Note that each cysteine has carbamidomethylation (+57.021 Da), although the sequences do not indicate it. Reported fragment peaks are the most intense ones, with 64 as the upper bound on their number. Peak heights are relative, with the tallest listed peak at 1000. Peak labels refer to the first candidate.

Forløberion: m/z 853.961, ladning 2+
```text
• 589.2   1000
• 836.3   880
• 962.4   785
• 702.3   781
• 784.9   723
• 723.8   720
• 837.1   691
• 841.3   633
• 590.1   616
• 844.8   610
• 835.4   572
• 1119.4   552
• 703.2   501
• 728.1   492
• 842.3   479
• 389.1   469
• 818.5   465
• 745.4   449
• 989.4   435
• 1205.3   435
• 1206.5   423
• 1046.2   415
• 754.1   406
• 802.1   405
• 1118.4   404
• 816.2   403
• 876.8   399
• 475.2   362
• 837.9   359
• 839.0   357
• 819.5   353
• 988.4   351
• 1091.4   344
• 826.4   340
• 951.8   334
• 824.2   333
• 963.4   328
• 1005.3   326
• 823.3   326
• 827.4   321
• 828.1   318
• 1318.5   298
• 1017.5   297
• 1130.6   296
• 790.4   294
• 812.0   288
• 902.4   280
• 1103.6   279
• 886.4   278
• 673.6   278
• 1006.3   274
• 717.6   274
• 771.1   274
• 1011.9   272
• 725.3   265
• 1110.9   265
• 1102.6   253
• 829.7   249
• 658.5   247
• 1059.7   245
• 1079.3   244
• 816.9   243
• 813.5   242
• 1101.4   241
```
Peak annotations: 475.2: y4, 589.2: y5, 702.3: y6, 962.4: y8, 1091.4: y9, 1318.5: y11, 723.8: y12++, 389.1: b3, 745.4: b6, 844.8: precursor-H2O++, 963.4: y8 13C
Top hit: LFQLNELFLNEAQK
Est. probability: 99%
Close rivals: -
PTMs: none
Calculated monoisotopic mass: 1705.9039 Da
Bonds covered: 7 of 13
Order not shown by the fragments: L1-F2, L4-N5, L7-F8, E11-K14

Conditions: The protease here was trypsin. The data were collected using CID fragmentation. Fragment masses are of low resolution, good to about 0.5 m/z.